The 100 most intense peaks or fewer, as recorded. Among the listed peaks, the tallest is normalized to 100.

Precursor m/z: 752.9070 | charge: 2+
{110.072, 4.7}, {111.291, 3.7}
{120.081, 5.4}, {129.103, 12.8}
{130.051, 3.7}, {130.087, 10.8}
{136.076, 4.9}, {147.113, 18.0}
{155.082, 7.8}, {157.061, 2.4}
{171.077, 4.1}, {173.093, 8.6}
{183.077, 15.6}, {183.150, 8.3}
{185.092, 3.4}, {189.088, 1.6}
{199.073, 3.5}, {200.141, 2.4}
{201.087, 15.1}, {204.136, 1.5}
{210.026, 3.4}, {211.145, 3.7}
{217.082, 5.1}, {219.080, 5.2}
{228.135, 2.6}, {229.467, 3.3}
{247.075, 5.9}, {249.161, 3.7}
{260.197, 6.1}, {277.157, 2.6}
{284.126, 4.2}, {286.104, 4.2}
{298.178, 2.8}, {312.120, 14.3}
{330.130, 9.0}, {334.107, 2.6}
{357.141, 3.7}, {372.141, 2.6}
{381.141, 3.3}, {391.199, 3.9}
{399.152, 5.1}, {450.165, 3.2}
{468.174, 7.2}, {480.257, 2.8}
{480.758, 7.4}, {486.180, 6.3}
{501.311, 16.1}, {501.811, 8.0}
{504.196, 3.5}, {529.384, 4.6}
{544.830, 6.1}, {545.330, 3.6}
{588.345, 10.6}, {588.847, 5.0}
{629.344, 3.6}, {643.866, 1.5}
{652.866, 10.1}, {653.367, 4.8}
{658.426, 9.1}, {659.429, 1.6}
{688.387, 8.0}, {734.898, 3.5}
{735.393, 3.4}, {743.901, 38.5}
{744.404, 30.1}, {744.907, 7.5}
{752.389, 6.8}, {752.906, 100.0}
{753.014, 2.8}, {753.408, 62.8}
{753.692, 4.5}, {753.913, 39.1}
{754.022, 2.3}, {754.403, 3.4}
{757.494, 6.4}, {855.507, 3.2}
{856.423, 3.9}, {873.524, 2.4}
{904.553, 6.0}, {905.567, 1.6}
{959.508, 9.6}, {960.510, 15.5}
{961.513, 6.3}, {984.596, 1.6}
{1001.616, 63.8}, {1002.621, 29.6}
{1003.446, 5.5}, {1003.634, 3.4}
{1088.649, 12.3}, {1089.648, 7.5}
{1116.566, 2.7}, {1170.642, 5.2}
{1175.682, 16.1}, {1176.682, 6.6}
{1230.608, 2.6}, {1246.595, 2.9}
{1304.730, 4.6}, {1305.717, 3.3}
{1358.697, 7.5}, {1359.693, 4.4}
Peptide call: EAESSPFVERLLK
Confidence: very strong
Formula: C67H109N17O22
Calculated mass: 1503.7933 Da
Protein match: Endoplasmin (Hsp90b1, P08113)
Species: Mus musculus
Stretches of unproven order: P6-F7, R10-L11
Fragment assignments:
752.906	parent^2+
1001.616	y8
753.408	parent^2+ M+1
753.913	parent^2+ M+2
743.901	parent-18^2+
744.404	parent-18^2+ M+1
1002.621	y8 M+1
147.113	y1
501.311	y8^2+
1175.682	y10
183.077	b2-18
201.087	b2
312.120	b3-18
129.103	y1-18
1088.649	y9
130.087	y1-17
588.345	y10^2+
652.866	y11^2+
658.426	y5
330.130	b3
173.093	a2
688.387	y12^2+
501.811	y8^2+ M+1
744.907	parent-18^2+ M+2
1358.697	b12
1089.648	y9 M+1
1176.682	y10 M+1
757.494	y6
486.180	b5-18
260.197	y2
544.830	y9^2+
120.081	imm F
399.152	b4-18
217.082	int. ES
588.847	y10^2+ M+1
653.367	y11^2+ M+1
529.384	y4
1304.730	y11
1359.693	b12 M+1
545.330	y9^2+ M+1
629.344	int. PFVER
199.073	int. ES-18
504.196	b5
185.092	int. SP
189.088	int. ES-28
659.429	y5 M+1
984.596	y8-17
643.866	y11-18^2+
Looks chimeric with: YLNIFGESQPNPK/2 at m/z 753.88, with b2 277.157, b3 391.199, y8 856.423, y10 1116.566, y11 1230.608

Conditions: The sample originates from Mus musculus. The study asks how the mRNA-binding protein CLUH organises mitochondrial metabolism in liver cells in response to nutrients. Label-free proteomics compared primary hepatocytes from liver-specific Cluh knockout mice and wild-type littermates, under basal glucose-rich medium and after 2 h of HBSS starvation. Sample details: material: primary hepatocytes; genotype: liver-specific Cluh knockout. Peptides were generated by digestion with trypsin. The instrument in this experiment was Q Exactive; ions were fragmented by HCD.